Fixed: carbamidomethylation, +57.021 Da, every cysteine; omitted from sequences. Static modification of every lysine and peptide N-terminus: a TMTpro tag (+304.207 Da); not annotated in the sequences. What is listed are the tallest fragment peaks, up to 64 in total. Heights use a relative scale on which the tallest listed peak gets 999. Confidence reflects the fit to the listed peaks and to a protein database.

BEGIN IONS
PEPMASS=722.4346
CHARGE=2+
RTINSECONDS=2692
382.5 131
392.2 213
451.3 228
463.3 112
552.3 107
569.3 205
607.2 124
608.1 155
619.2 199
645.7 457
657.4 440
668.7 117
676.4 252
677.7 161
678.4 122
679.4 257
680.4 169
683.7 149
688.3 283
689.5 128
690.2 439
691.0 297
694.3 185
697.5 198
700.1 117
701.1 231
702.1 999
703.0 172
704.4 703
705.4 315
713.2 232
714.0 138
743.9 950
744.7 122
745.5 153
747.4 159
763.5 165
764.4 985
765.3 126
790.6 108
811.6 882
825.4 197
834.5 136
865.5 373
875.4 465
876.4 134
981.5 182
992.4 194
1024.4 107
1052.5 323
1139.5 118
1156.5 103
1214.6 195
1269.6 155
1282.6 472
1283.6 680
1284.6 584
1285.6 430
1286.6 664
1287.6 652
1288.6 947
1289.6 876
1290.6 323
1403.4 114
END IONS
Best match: SAGVQQPALLR (very likely, 90%)
Modified residues: only the fixed ones
Molecular formula: C57[13C]7H111N17[15N]2O18
Error: +1.1 ppm
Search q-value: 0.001
Taxon: Homo sapiens
Neutral mass: 1442.855 Da
Annotation: 569.3 y5 | 697.5 y6 | 825.4 y7 | 981.5 y9 | 1052.5 y10 | 392.2 b1 | 463.3 b2 | 619.2 b4 | 747.4 b5 | 875.4 b6 | 1156.5 b9 | 1269.6 b10 | 552.3 y5-17 | 713.2 precursor-18^2+ | 876.4 b6 13C

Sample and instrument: In terms of species, the sample is from Homo sapiens. Sample details: material: retina (macular punch inferior to fovea); mixed in multiplex: post-mortem interval 12 h and 18 h, 7 donors; fraction: high pH fraction 23% acetonitrile. Enzymatic digestion was performed using trypsin. MS/MS on Orbitrap Eclipse, fragmentation by CID. Low-resolution MS/MS; allow 0.5 m/z on fragment masses.